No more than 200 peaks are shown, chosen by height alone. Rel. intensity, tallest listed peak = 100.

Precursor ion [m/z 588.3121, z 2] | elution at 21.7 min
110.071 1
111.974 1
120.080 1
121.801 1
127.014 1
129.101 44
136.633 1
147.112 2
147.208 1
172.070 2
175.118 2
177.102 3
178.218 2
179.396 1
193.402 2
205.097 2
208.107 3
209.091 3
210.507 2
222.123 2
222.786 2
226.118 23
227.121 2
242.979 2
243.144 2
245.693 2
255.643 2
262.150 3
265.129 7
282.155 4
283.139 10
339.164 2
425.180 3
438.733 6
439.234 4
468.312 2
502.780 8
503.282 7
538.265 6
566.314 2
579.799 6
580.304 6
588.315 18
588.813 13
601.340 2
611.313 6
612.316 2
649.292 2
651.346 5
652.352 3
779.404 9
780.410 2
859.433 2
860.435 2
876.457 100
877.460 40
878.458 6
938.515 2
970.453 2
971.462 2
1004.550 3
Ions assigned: 175.12 = y1 +R; 262.15 = y2 +S; 425.18 = y3 +M[Dioxidation]; 538.27 = y4 +I; 651.35 = y5 +I; 779.40 = y6 +Q; 876.46 = y7 +P; 438.73 = y7^2; 1004.55 = y8 +K; 502.78 = y8^2; 172.07 = b2 +GN; 859.43 = y7-NH3; 282.16 = b3-H2O; 283.14 = b3-NH3; 579.80 = p-NH3^2; 588.32 = p^2; 226.12 = internal-PQ; 243.14 = internal-NK; 227.12 = internal-PQ iso1; 439.23 = y7^2 iso1; 503.28 = y8^2 iso1; 580.30 = p-NH3^2 iso1; 588.81 = p^2 iso1; 652.35 = y5 iso1; 780.41 = y6 iso1; 860.44 = y7-NH3 iso1; 877.46 = y7 iso1; 878.46 = y7 iso2
Peptide call: GNKPQIIM[Dioxidation]SR (probable)
PTMs: dioxidation on M8 | Formula: C48H86N16O16S | Monoisotopic mass: 1174.6128 Da | Precursor error: -2.7 ppm | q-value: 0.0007 | Protein: Transcription termination/antitermination protein NusA (nusA, A5FJF8) | Measured neutral mass: 1174.610 Da | Residues the ladder does not order: G1-N2

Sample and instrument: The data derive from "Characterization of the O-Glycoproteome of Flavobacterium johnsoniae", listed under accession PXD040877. The sample was obtained from Flavobacterium johnsoniae UW101. The sample: strain: UW101; extract: SDS-PAGE gel bands, trypsin digest. Enzyme: trypsin. MS/MS acquired on Orbitrap Fusion Lumos.